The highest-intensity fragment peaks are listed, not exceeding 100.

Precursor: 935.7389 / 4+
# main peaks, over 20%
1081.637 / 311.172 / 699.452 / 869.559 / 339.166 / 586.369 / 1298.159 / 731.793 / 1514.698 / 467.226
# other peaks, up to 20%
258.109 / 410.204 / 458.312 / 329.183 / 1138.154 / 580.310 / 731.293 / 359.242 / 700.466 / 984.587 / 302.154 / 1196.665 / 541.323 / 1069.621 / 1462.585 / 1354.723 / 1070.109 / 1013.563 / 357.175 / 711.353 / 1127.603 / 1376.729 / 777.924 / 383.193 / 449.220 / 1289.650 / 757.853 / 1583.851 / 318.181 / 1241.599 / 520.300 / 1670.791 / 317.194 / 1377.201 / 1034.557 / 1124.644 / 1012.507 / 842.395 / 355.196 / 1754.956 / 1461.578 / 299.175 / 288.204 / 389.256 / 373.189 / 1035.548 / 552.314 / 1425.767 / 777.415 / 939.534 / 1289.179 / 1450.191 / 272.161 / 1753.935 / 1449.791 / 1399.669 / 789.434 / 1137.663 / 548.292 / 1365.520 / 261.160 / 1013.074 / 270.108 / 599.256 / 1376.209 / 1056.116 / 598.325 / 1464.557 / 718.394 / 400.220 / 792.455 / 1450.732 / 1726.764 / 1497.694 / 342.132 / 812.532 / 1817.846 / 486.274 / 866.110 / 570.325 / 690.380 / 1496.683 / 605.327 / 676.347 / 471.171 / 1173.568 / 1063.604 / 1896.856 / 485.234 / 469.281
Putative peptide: EAGVAGIMLFGVPEDEKKDGLGTAGTDPDGILQVAIR [99%]
Mods: none; Formula: C163H267N43O55S; Matched intensity: 57%; Protein match: Delta-aminolevulinic acid dehydratase (hemB, A0ABY6I9H6); Protein positions: 74-110; Protein's organism: Streptomyces peucetius; Observed mass: 3738.926 Da
What each peak is: 258.109: b3, 261.160: LF internal, 270.108: PDG internal, 272.161: LGT internal, 288.204: y2, 302.154: GIM internal, 318.181: LFG internal, 329.183: a4, 339.166: b4-H2O, 342.132: PED internal, 357.175: b4, 359.242: y3, 373.189: AGIM internal, 383.193: GVPE internal, 410.204: b5-H2O, 449.220: MLFG internal, 458.312: y4, 467.226: b6-H2O, 471.171: PEDE internal, 485.234: b6, 541.323: y10^2, 570.325: a7, 580.310: b7-H2O, 586.369: y5, 598.325: b7, 699.452: y6, 711.353: b8-H2O, 812.532: y7, 869.559: y8, 984.587: y9, 1081.637: y10, 1127.603: y22^2, 1196.665: y11, 1289.179: y25-H2O^2, 1289.650: y25-NH3^2, 1298.159: y25^2, 1354.723: y13, 1376.209: y27^2, 1425.767: y14, 1583.851: y16, 1753.935: y18

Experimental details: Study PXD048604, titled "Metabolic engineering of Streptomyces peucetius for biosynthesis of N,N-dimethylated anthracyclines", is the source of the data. Material from Streptomyces peucetius subsp. caesius was analysed. Peptides were produced with trypsin as the protease. Instrument used: Q Exactive HF. Fragmentation used: HCD.